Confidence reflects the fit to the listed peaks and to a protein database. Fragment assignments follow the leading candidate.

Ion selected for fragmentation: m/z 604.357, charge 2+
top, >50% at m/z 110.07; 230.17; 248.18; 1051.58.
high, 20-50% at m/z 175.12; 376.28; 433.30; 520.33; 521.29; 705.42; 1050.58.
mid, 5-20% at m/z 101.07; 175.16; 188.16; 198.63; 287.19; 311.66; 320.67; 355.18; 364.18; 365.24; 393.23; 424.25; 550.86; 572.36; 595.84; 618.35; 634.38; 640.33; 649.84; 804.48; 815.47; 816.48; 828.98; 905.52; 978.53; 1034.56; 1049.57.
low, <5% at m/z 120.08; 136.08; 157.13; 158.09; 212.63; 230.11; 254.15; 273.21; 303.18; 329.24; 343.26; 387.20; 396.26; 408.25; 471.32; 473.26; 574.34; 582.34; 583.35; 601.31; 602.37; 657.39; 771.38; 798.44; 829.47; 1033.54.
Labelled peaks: 175.12 y1 +R, 303.18 y2 +Q, 574.34 y5 +AVT, 815.47 y7 +QL, 393.23 b1 +(+229.16)-Y, 521.29 b2 +Q, 634.38 b3 +L, 705.42 b4 +A, 804.48 b5 +V, 905.52 b6 +T, 158.09 y1-NH3, 387.20 y3-NH3, 798.44 y7-NH3, 365.24 a1, 595.84 precursor-NH3(2+), 101.07 imm(Q), 136.08 imm(Y), 230.17 tag ion, 816.48 y7 M+1
Candidates:
1) (+229.16)-YQLAVTQR 0.99
Bond coverage: 7 of 7 | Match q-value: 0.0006 | Source protein: Amine oxidase [copper-containing] 3 (AOC3, Q16853) | Position in protein: 630-637 | Organism: Homo sapiens | Precursor neutral mass: 1206.699 Da

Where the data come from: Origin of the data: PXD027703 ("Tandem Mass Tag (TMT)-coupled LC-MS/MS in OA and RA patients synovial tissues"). Biological source: Homo sapiens. Conditions of this sample: run type: fraction series; material: synovial tissue; mixed groups: rheumatoid arthritis pools and osteoarthritis pools; extract: high pH reversed-phase peptide fraction. Enzyme used for proteolysis: trypsin. The instrument in this experiment was Q Exactive; ions were fragmented by HCD.